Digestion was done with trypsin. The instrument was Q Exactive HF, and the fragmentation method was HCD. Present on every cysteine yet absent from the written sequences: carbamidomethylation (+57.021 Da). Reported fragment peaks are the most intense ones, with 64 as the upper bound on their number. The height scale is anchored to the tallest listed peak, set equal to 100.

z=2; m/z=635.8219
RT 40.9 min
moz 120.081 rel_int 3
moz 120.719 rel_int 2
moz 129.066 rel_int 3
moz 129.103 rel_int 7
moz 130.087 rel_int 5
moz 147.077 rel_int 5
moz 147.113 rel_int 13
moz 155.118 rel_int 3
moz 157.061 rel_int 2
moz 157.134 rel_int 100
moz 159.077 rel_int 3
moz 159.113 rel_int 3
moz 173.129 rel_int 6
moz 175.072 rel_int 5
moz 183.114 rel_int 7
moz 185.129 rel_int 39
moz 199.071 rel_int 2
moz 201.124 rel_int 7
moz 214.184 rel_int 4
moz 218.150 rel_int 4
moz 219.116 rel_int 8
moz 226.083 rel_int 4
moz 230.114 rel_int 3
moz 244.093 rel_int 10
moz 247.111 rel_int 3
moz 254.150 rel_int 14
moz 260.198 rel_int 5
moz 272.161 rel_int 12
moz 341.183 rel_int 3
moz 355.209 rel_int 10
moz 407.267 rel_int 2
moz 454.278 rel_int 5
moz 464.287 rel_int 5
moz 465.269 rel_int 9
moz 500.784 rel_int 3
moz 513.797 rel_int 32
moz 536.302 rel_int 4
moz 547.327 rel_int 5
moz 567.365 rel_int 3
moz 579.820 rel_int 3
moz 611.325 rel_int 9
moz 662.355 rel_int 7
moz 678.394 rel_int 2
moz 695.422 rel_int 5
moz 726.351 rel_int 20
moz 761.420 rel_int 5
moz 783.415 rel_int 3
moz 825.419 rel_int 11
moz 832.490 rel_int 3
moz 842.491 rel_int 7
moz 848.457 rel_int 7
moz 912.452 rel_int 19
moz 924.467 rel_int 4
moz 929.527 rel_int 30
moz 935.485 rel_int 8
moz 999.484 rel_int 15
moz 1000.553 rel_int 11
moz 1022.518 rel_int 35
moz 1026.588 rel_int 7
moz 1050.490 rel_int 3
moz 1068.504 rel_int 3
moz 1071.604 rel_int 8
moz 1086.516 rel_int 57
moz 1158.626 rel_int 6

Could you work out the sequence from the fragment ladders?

The precursor appears at m/z 635.8219 with charge 2+; its neutral mass is 1269.629 Da.

y series, reading in from the C-terminus, initial value water plus a proton (19.018):
y1 147.113: +128.095 = K
y2 260.198: +113.085 = L/I
y3 407.267: +147.069 = F
y4 464.287: +57.020 = G
y5 611.325: +147.038 = M(+15.99)
y6 726.351: +115.026 = D
y7 825.419: +99.068 = V
y8 912.452: +87.033 = S
y9 999.484: +87.032 = S
y10 1086.516: +87.032 = S
From the final y ion to the whole peptide (MH+): 184.12 = perhaps A + L/I (order unknown)

b ladder (N-terminus first), start = proton (1.007):
b2 185.129: +184.122 = perhaps A + L/I (order unknown)
b3 272.161: +87.032 = S

Reading, N- to C-terminus: [184.122]SSSVDM(ox)GFLK (unresolved stretches are given as masses). L is written for L/I.

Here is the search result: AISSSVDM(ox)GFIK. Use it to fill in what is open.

Gap 184.122 -> AI (184.121)
The whole peptide comes to 1269.627 Da, against 1269.629 measured.

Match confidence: 99%
Ion assignments:
mz,ion
120.081,immonium F
129.103,y1-H2O
130.087,y1-NH3
147.077,internal SS-CO
147.113,y1
157.061,internal SS-H2O
157.134,a2
173.129,internal IS-CO
175.072,internal SS
183.114,internal IS-H2O
185.129,b2
201.124,internal IS
254.150,b3-H2O
260.198,y2
272.161,b3
341.183,b4-H2O
407.267,y3
464.287,y4
547.327,y5-CH4SO
611.325,y5
662.355,y6-CH4SO
726.351,y6
761.420,y7-CH4SO
825.419,y7
848.457,y8-CH4SO
912.452,y8
935.485,y9-CH4SO
999.484,y9
1022.518,y10-CH4SO
1068.504,y10-H2O
1086.516,y10